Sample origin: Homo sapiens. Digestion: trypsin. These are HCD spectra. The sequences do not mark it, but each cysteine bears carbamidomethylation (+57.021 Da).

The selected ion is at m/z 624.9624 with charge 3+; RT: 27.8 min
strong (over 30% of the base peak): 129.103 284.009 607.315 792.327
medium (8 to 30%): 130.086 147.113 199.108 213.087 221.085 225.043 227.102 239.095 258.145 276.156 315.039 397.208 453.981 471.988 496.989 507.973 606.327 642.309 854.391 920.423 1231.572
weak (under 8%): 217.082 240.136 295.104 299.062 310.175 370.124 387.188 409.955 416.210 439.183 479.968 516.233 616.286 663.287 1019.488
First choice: KTDAPQ(+0.98)PDVKEEEEEK
Confidence: high, 99%
Formula: C78H125N19O34; Calculated monoisotopic mass: 1871.8636 Da; Precursor mass error: +0.9 ppm; Matched intensity: 46%; Backbone bonds with an ion: 8 of 15; Protein match: Calnexin (CANX, P27824); Measured neutral mass: 1871.865 Da; Order taken from the database: K1-A4, P5-Q6, P7-D8
Assigned peaks: 147.113 is y1; 276.156 is y2; 663.287 is y5; 792.327 is y6; 920.423 is y7; 1019.488 is y8; 1231.572 is y10; 616.286 is y10(2+); 416.210 is b4; 642.309 is b6; 854.391 is b8; 129.103 is y1-H2O; 130.086 is y1-NH3; 258.145 is y2-H2O; 387.188 is y3-H2O; 516.233 is y4-H2O; 439.183 is internal PQ(+0.98)PD